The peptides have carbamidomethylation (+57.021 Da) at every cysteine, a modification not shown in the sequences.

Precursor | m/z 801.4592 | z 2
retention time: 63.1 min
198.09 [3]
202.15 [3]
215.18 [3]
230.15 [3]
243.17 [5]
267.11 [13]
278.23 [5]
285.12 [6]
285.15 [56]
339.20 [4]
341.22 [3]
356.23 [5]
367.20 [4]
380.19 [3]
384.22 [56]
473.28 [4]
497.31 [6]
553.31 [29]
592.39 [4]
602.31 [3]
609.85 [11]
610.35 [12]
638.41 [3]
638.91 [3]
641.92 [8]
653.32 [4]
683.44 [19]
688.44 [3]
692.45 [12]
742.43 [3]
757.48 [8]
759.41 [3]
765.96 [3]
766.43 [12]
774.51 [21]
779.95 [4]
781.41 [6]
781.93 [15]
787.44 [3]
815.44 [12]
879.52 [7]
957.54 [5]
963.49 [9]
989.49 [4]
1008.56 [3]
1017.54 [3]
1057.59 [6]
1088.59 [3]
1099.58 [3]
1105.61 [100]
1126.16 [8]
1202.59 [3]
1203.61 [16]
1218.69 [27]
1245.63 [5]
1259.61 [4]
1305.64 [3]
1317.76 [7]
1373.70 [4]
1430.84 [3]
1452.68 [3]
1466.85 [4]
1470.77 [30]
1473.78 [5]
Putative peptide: [Carbamyl]-QLVLPELGVHGQLR, probability 99%
PTMs: carbamylation on the N-terminus | Theoretical neutral mass: 1600.9049 Da | Matched intensity: 53% | Bond coverage: 9 of 13 | Protein match: Adenylyltransferase and sulfurtransferase MOCS3 (MOCS3, O95396) | Species: Homo sapiens | Residues the ladder does not order: G8-V9, G11-R14
Labelled peaks: 285.15 (b2), 356.23 (a3), 367.20 (b3-NH3), 384.22 (b3), 473.28 (y4), 497.31 (b4), 553.31 (y10++), 609.85 (y11++), 610.35 (y5), 766.43 (y7), 879.52 (y8), 1008.56 (y9), 1088.59 (y10-NH3), 1105.61 (y10), 1218.69 (y11), 1317.76 (y12), 1430.84 (y13)

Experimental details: The specimen is from Homo sapiens. Sample conditions: strain: BT-474; material: cultured breast cancer cells; extract: full proteome, hydrophilic strong anion exchange fractionation; fraction: 5. Proteolytic enzyme: trypsin. MS2 fragmentation method: HCD.